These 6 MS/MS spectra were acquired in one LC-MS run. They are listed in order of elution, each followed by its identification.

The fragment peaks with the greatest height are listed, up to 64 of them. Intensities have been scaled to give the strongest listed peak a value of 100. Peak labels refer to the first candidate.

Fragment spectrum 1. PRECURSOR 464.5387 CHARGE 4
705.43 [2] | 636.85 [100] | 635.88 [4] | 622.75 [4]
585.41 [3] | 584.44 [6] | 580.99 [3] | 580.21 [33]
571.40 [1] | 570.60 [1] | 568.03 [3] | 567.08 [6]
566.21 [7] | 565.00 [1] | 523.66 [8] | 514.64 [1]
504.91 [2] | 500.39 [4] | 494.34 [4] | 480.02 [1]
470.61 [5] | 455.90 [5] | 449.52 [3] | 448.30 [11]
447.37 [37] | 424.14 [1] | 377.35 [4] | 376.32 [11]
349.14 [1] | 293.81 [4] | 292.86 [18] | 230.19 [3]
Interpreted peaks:
- 376.32: y1+
- 447.37: y2+
- 584.44: y3+
- 292.86: y3++
- 580.21: b8++
- 636.85: b9++
- 377.35: y1+ M+1
- 448.30: y2+ M+1
- 585.41: y3+ M+1
Top hit: [+229.1629]-LSRPFQSIIHAK[+229.1629], 99%
Modified residues: a TMT 6/10/11-plex tag on the N-terminus and a TMT 6/10/11-plex tag on K12
Precursor mass error: +0.6 ppm
Share of listed intensity explained: 75%
Protein match: Mitogen-activated protein kinase 14 (MAPK14, Q16539)
Position in protein: 55-66
Protein's organism: Homo sapiens
Measured neutral mass: 1854.126 Da
Order not shown by the fragments: L1-I8

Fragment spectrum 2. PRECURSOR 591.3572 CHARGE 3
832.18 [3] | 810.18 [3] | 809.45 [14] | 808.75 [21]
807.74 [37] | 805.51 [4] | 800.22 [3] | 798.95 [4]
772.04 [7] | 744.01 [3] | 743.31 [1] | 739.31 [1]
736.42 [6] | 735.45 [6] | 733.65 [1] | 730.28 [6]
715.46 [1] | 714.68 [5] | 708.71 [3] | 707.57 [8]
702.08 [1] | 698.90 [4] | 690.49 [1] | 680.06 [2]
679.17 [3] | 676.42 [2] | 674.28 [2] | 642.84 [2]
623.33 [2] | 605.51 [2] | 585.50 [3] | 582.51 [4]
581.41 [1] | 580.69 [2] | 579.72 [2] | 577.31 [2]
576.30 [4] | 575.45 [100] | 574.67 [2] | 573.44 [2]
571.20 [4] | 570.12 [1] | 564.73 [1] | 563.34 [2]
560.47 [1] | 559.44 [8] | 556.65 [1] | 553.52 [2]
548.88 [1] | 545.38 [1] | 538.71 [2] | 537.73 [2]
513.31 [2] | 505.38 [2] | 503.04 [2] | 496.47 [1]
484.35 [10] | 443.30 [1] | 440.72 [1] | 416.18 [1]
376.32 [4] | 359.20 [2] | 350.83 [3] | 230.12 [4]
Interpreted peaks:
- 376.32: y1+
- 484.35: y4++
- 605.51: y6++
- 679.17: y7++
- 707.57: y8++
- 805.51: b5+
Top hit: [+229.1629]-EGFLESFK[+229.1629]K[+229.1629], 90%
Modified residues: a TMT 6/10/11-plex tag on the N-terminus, a TMT 6/10/11-plex tag on K8 and a TMT 6/10/11-plex tag on K9
Precursor mass error: +0.5 ppm
Share of listed intensity explained: 9%
Protein match: Mitochondrial inner membrane protein OXA1L (OXA1L, Q15070)
Position in protein: 359-367
Protein's organism: Homo sapiens
Measured neutral mass: 1771.050 Da
Order not shown by the fragments: L4-E5, S6-K8

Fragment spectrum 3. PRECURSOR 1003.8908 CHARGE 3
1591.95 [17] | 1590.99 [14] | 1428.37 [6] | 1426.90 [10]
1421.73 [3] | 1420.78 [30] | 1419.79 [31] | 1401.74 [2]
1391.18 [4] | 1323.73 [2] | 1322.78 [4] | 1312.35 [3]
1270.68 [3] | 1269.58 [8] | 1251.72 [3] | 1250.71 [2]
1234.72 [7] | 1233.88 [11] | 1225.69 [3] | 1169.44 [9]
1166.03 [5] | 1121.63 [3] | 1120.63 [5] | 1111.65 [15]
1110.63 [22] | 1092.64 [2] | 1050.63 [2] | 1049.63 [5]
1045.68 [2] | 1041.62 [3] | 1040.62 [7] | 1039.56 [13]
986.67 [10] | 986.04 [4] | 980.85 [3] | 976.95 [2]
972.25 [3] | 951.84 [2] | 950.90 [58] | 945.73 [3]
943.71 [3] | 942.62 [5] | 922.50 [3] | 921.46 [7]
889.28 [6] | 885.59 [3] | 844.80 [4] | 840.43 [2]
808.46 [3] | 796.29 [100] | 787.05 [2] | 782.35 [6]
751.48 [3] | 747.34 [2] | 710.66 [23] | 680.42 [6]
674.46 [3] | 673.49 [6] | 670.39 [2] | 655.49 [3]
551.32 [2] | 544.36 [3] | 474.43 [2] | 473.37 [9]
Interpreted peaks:
- 473.37: y2+
- 544.36: y3+
- 673.49: y4+
- 885.59: y6+
- 942.62: y7+
- 1039.56: y8+
- 1110.63: y9+
- 1225.69: y10+
- 1322.78: y11+
- 1419.79: y12+
- 710.66: y12++
- 889.28: y13++
- 945.73: y14++
- 551.32: b3+
- 680.42: b4+
- 751.48: b5+
- 808.46: b6+
- 921.46: b7+
- 1049.63: b8+
- 1120.63: b9+
- 1590.99: b11+
- 796.29: b11++
- 844.80: b12++
- 950.90: b14++
- 986.04: b15++
- 1169.44: b19++
- 1233.88: b20++
- 655.49: y4-H2O+
- 1401.74: y12-H2O+
- 474.43: y2+ M+1
- 674.46: y4+ M+1
- 922.50: b7+ M+1
- 943.71: y7+ M+1
- 1040.62: y8+ M+1
- 1050.63: b8+ M+1
- 1121.63: b9+ M+1
- 1323.73: y11+ M+1
- 1420.78: y12+ M+1
Top hit: [+229.1629]-SAYEAGIQALK[+229.1629]PPDAPGPDEAPK[+229.1629], 99%
Modified residues: a TMT 6/10/11-plex tag on the N-terminus, a TMT 6/10/11-plex tag on K11 and a TMT 6/10/11-plex tag on K23
Precursor mass error: +2.6 ppm
Share of listed intensity explained: 77%
Protein match: Neurabin-2 (PPP1R9B, Q96SB3)
Position in protein: 21-43
Protein's organism: Homo sapiens
Measured neutral mass: 3008.651 Da
Order not shown by the fragments: S1-Y3, P18-D19, P22-K23

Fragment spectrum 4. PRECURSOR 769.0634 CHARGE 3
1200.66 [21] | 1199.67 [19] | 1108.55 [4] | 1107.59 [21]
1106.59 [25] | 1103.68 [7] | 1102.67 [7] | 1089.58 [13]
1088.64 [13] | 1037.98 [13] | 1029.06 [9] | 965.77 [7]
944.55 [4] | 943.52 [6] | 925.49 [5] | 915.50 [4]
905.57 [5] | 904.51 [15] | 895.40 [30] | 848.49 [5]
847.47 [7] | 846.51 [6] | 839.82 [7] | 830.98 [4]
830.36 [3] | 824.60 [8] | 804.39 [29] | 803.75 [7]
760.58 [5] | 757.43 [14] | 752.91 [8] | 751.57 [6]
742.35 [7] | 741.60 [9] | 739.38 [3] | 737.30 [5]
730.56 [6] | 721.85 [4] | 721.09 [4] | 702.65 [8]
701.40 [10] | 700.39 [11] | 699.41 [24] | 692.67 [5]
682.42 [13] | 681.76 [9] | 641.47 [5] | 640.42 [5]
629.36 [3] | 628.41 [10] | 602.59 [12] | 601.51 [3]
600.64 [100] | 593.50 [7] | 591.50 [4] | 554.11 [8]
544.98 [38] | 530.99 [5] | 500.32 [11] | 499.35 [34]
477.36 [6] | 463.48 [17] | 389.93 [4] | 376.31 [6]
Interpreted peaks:
- 499.35: y5+
- 628.41: y6+
- 741.60: y7+
- 904.51: y8+
- 1102.67: y10+
- 1199.67: y11+
- 600.64: y11++
- 681.76: y12++
- 804.39: y14++
- 699.41: b5+
- 943.52: b7+
- 1106.59: b8+
- 602.59: b9++
- 1037.98: b17++
- 925.49: b7-H2O+
- 1088.64: b8-H2O+
- 1089.58: b8-NH3+
- 915.50: a7+
- 500.32: y5+ M+1
- 629.36: y6+ M+1
- 700.39: b5+ M+1
- 905.57: y8+ M+1
- 944.55: b7+ M+1
- 1107.59: b8+ M+1
Top hit: [+229.1629]-DVGPTPM[+15.9949]YPPTYLEPGIGR, 90%
Modified residues: a TMT 6/10/11-plex tag on the N-terminus and oxidation on M7
Precursor mass error: +0.9 ppm
Share of listed intensity explained: 55%
Protein match: LIM domain-binding protein 1 (LDB1, Q86U70)
Position in protein: 41-59
Protein's organism: Homo sapiens
Measured neutral mass: 2304.168 Da
Order not shown by the fragments: D1-T5, P6-M7, P10-T11, P15-I17, G18-R19

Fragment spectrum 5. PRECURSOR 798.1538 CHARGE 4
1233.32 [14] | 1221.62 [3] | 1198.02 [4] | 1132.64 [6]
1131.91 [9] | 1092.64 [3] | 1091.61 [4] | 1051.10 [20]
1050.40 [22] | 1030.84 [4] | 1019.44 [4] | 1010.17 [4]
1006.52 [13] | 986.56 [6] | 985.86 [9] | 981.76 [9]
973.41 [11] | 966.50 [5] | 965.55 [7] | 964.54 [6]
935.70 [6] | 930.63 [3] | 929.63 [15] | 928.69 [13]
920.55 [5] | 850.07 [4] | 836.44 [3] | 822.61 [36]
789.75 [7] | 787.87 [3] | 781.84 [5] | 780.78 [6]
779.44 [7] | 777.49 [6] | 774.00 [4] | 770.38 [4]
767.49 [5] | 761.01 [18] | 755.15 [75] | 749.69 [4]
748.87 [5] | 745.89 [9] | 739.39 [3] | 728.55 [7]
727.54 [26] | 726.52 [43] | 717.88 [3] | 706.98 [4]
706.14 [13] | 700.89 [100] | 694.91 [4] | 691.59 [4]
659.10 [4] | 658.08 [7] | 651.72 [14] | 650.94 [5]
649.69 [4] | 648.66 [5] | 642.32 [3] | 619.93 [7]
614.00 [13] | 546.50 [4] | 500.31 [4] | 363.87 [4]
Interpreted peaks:
- 500.31: y4+
- 726.52: y6+
- 928.69: y8+
- 1091.61: y9+
- 850.07: b13++
- 985.86: b16++
- 1050.40: b17++
- 1131.91: b18++
- 755.15: b18+++
- 779.44: y7-H2O+
- 761.01: b12-H2O++
- 727.54: y6+ M+1
- 1092.64: y9+ M+1
Top hit: [+229.1629]-ESIHEGAVTHTFC[+57.0215]GTIEYMAPEILVR, 90%
Modified residues: a TMT 6/10/11-plex tag on the N-terminus and carbamidomethylation on C13
Precursor mass error: +0.7 ppm
Share of listed intensity explained: 35%
Protein match: Ribosomal protein S6 kinase beta-2 (RPS6KB2, Q9UBS0)
Position in protein: 218-243
Protein's organism: Homo sapiens
Measured neutral mass: 3188.586 Da
Order not shown by the fragments: E1-C13, G14-I16, M19-A20, P21-E22, I23-R26

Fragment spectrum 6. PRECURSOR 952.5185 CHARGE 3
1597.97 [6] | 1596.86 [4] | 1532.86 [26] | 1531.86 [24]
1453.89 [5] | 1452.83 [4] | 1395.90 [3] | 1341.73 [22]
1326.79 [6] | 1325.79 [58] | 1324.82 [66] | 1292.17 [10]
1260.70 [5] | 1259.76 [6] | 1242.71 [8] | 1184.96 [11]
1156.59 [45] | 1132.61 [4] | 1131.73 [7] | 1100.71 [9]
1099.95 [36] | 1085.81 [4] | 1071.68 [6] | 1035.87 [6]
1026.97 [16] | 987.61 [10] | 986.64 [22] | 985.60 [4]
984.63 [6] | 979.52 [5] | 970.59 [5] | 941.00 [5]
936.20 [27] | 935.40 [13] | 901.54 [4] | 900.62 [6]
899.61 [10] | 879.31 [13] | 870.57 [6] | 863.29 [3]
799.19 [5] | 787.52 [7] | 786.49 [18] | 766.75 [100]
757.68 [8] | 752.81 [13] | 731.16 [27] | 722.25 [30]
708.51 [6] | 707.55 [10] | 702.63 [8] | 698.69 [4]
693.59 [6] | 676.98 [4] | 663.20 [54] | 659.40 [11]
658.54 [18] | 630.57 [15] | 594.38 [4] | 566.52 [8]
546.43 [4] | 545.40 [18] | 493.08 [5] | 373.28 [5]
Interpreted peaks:
- 373.28: y3+
- 545.40: y5+
- 658.54: y6+
- 786.49: y7+
- 899.61: y8+
- 986.64: y9+
- 1324.82: y12+
- 663.20: y12++
- 1395.90: y13+
- 698.69: y13++
- 1452.83: y14+
- 1596.86: y16+
- 799.19: y16++
- 863.29: y17++
- 594.38: b4+
- 707.55: b5+
- 870.57: b6+
- 984.63: b7+
- 493.08: b7++
- 1259.76: b9+
- 630.57: b9++
- 702.63: b11++
- 731.16: b12++
- 1531.86: b13+
- 766.75: b13++
- 879.31: b15++
- 935.40: b16++
- 1035.87: b18++
- 1099.95: b19++
- 1156.59: b20++
- 1184.96: b21++
- 1292.17: b23++
- 722.25: b12-H2O++
- 566.52: b8++ or a4+
- 1026.97: b18-H2O++ or b18-NH3++
- 546.43: y5+ M+1
- 708.51: b5+ M+1
- 787.52: y7+ M+1
- 900.62: y8+ M+1
- 985.60: b7+ M+1
- 987.61: y9+ M+1
- 1260.70: b9+ M+1
- 1325.79: y12+ M+1
- 1532.86: b13+ M+1
Top hit: [+229.1629]-HGVAIYNFQGSGAPQLSLQIGDVVR, 99%
Modified residues: a TMT 6/10/11-plex tag on the N-terminus
Precursor mass error: +1.5 ppm
Share of listed intensity explained: 82%
Protein match: Dedicator of cytokinesis protein 2 (DOCK2, Q92608)
Position in protein: 12-36
Protein's organism: Homo sapiens
Measured neutral mass: 2854.534 Da
Order not shown by the fragments: H1-A4, G10-S11, P14-Q15, V24-R25

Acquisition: The sample comes from Homo sapiens. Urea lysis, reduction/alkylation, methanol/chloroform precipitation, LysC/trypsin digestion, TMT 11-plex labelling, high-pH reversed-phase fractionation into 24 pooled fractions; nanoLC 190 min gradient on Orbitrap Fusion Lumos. Experimental condition: run type: fraction series; strain: Jurkat; material: cells; health: T-cell acute lymphoblastic leukemia cell line; time: 4 hours; tmt channels: vehicle (DMSO) x3, ALV1 1 µM, ALV2 1 µM; fraction: 10. Peptides were produced with trypsin as the protease. Fragment spectra were generated by CID and measured on Orbitrap Fusion Lumos. Fragment masses are of low resolution, good to about 0.5 m/z.